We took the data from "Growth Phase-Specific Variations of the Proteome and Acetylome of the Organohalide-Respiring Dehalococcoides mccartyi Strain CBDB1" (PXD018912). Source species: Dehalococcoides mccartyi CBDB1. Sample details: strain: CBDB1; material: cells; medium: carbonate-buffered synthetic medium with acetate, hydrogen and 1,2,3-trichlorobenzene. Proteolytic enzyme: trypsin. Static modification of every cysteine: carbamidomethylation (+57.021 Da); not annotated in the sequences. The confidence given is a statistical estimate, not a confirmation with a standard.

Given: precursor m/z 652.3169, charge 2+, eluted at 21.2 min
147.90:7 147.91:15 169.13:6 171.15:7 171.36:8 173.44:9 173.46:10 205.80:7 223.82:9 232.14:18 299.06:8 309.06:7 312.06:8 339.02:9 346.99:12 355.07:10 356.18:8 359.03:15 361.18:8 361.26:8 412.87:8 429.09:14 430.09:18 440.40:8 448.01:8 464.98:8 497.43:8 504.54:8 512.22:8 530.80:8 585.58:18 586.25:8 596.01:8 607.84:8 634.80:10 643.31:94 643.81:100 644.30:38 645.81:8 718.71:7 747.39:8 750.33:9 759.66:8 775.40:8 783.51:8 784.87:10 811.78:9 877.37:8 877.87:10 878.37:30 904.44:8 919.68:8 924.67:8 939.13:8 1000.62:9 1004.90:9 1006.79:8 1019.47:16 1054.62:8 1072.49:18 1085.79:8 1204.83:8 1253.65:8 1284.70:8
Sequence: QRDETAIEEGR
Est. probability: 98%
Competing matches: n/a
PTMs: none; Molecular formula: C51H86N18O22; Calculated monoisotopic mass: 1302.6164 Da; Mass error: +2.2 ppm; Intensity explained: 34%; Cleavages seen: 5 of 10; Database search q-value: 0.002; From protein: Serine--tRNA ligase (serS, Q3ZWY0); Residues: 57-67; Taxon: Dehalococcoides mccartyi
Ion assignments: parent-NH3 2+ = 643.81, parent-H2O 2+ = 643.31, b9 = 1072.49, y2 = 232.14, y9 = 1019.47, y3 = 361.18, y8 = 904.44, b4-NH3 = 512.22, y7 = 775.40